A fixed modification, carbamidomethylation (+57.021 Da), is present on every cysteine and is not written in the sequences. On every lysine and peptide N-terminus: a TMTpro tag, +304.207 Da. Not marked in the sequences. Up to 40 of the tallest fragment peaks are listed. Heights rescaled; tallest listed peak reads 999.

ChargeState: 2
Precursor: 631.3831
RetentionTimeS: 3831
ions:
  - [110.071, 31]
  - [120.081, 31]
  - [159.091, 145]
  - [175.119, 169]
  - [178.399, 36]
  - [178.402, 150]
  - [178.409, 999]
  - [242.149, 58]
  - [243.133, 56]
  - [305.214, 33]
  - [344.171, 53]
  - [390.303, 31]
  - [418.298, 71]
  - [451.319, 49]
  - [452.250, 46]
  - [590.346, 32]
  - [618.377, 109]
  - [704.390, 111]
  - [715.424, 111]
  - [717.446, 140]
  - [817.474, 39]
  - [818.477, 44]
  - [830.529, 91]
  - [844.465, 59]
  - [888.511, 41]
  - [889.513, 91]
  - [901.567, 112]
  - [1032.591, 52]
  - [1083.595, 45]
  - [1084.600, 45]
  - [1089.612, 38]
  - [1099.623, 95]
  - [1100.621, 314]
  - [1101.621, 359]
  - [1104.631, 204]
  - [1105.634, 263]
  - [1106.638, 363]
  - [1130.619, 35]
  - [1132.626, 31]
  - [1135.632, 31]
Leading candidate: LEAVLAWR
Match confidence: 0.99
PTMs: only the fixed ones | Molecular formula: C53[13C]7H97N13[15N]2O14 | Calculated mass: 1260.7515 Da | Precursor mass error: +0.1 ppm | Share of listed intensity explained: 23% | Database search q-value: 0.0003 | Protein match: Tubulin epsilon and delta complex protein 1 (TEDC1, Q86SX3) | Organism: Homo sapiens | Residues the ladder does not order: none
Peaks accounted for: {"175.119": "y1", "159.091": "W immonium", "717.446": "b4", "901.567": "b6", "715.424": "y6", "618.377": "b3", "830.529": "b5", "418.298": "b1", "844.465": "y7", "344.171": "y2-NH3", "305.214": "intact tag", "390.303": "a1"}

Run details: In terms of species, the sample is from Homo sapiens. Protein digestion was performed with trypsin. Data were collected with HCD fragmentation on Orbitrap Fusion Lumos.